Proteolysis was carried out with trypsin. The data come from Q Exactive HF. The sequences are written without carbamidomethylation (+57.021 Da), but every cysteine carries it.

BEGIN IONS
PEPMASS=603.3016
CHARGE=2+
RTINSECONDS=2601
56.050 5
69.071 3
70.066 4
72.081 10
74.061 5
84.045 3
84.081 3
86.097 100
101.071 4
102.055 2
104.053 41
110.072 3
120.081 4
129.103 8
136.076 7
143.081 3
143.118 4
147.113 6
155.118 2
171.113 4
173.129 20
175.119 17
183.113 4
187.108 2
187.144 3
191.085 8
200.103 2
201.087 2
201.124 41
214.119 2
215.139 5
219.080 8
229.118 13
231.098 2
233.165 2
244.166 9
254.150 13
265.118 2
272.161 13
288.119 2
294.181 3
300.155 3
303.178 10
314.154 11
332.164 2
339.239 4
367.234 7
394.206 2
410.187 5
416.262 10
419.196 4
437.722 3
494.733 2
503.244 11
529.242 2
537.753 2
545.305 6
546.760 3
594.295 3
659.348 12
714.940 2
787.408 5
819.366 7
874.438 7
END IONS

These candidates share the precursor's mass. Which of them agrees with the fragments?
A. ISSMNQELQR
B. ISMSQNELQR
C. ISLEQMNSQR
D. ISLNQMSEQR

B: ISMSQNELQR.

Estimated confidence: firm, 99%
Assigned peaks: y1 = 175.119, y2 = 303.178, y3 = 416.262, y4 = 545.305, y5 = 659.348, y6 = 787.408, y6 2+ = 394.206, y7 = 874.438, y7 2+ = 437.722, y8 2+ = 503.244, y9 2+ = 546.760, b2 = 201.124, b3 = 332.164, b4 = 419.196, y8-NH3 2+ = 494.733, y9-H2O 2+ = 537.753, b2-H2O = 183.113, b3-H2O = 314.154, b5-H2O = 529.242, a2 = 173.129, precursor-H2O 2+ = 594.295, int. SM-CO = 191.085, int. SM = 219.080, imm(E-H2O) = 84.045, imm(L/I) = 86.097, imm(Q) = 101.071, imm(E) = 102.055, imm(M) = 104.053